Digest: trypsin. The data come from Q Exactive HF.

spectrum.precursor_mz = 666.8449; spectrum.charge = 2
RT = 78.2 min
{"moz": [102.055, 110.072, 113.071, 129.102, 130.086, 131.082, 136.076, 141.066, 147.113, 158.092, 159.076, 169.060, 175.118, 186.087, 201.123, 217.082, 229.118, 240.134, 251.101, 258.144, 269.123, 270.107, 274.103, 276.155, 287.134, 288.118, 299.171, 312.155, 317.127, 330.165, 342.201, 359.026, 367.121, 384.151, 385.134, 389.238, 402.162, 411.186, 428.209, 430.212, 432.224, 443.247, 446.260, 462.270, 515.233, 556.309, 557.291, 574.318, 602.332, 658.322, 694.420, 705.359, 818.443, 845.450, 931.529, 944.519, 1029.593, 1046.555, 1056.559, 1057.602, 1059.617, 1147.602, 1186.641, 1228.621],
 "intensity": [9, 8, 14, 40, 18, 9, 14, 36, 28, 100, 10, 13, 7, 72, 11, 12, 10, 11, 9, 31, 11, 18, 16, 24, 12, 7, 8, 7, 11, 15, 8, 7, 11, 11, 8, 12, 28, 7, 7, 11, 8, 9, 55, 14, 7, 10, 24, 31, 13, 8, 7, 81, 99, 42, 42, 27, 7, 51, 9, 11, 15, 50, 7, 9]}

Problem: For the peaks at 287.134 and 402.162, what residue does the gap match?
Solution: The gap amounts to 115.028; the matching residue is aspartate (D) at residue mass 115.027.

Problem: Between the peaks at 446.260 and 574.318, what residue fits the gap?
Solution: It works out to 128.058, which fits glutamine (Q) (residue mass 128.059).

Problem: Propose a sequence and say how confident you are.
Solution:
#1 NATDILMQGLEK 99%

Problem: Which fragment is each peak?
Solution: 102.055 is immonium E, 129.102 is y1-H2O+, 130.086 is y1-NH3+, 147.113 is y1+, 158.092 is a2+, 169.060 is b2-NH3+, 186.087 is b2+, 201.123 is DI-CO internal, 217.082 is TD internal, 229.118 is DI internal, 258.144 is y2-H2O+, 269.123 is b3-H2O+, 270.107 is b3-NH3+, 276.155 is y2+, 287.134 is b3+, 288.118 is ATD internal, 299.171 is QGL internal, 312.155 is TDI-H2O internal, 317.127 is MQG internal, 330.165 is TDI internal, 342.201 is DIL internal, 384.151 is b4-H2O+, 385.134 is b4-NH3+, 389.238 is y3+, 402.162 is b4+, 430.212 is LMQG internal, 443.247 is TDIL internal, 446.260 is y4+, 556.309 is y5-H2O+, 557.291 is y5-NH3+, 574.318 is y5+, 705.359 is y6+, 818.443 is y7+, 931.529 is y8+, 1046.555 is y9+, 1147.602 is y10+

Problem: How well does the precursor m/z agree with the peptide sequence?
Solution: From the calculated m/z, 666.8450, an error of -0.2 ppm follows.

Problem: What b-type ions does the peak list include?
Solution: b2, b3 and b4.